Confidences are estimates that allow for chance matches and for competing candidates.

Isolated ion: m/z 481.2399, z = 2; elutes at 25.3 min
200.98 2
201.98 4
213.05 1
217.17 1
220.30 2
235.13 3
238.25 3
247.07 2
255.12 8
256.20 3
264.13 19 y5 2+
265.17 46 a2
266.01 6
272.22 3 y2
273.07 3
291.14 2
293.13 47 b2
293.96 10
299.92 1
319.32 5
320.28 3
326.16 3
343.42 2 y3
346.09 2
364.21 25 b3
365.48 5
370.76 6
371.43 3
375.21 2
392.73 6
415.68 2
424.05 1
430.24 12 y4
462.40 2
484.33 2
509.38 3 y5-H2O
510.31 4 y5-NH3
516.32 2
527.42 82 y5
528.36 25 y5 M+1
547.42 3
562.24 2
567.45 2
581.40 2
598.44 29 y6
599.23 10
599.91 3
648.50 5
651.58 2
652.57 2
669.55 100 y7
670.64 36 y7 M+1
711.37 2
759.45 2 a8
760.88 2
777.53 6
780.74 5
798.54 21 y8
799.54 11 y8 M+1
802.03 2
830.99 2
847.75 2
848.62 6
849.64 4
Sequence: YEAAPSAPR
Confidence: high, 99%
Modifications: none; Precursor mass error: -1.3 ppm; Explained intensity: 75%; Backbone bonds with an ion: 7 of 8; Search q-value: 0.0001; Measured neutral mass: 960.465 Da; Stretches of unproven order: P8-R9

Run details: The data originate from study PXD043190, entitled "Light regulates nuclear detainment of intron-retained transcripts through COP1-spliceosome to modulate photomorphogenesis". Sample organism: Arabidopsis thaliana. Sample details: genotype: DCS4 overexpression (Flag tag); treatment: immunoprecipitation bait DCS4 (Flag tag). The proteins were cleaved with trypsin. Spectra from Orbitrap Fusion, fragmentation method HCD. Expect fragment mass errors of up to 0.5 m/z.